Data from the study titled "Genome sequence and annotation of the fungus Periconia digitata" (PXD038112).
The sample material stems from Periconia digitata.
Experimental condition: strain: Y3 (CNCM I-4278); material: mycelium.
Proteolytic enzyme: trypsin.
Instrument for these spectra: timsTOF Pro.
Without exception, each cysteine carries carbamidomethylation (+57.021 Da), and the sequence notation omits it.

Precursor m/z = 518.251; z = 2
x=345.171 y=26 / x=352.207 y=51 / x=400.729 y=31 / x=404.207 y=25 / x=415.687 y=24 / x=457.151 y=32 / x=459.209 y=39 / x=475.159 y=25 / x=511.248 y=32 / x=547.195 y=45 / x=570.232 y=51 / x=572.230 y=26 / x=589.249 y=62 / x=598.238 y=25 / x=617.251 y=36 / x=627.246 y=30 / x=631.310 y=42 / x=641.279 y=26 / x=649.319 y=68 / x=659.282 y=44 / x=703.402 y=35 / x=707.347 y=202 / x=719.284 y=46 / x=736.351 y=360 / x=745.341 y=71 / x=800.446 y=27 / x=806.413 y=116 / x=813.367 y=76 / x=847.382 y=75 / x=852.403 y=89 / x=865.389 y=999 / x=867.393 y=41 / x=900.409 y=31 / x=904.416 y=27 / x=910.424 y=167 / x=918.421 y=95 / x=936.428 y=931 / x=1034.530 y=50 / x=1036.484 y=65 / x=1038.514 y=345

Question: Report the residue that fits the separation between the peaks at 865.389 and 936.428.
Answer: Here the gap is 71.039, a match for alanine (A) with its residue mass of 71.037.

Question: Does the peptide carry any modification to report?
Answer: No, none.

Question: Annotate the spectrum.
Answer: {"y5": 649.319, "y6 +S": 736.351, "y7 +E": 865.389, "y8 +A": 936.428, "y5-H2O": 631.310, "y7-H2O": 847.382, "y8-H2O": 918.421, "int(SEEL)": 459.209}

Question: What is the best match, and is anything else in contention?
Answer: VAESEELMK (prob. 0.99)

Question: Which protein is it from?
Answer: Uncharacterized protein (PDIGIT_LOCUS4824, A0A9W4XNP3), residues 798 to 806.

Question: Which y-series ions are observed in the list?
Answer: y5, y6, y7 and y8.

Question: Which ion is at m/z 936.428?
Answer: It is y8 at m/z 936.428: the last 8 residues (AESEELMK), charge 1+.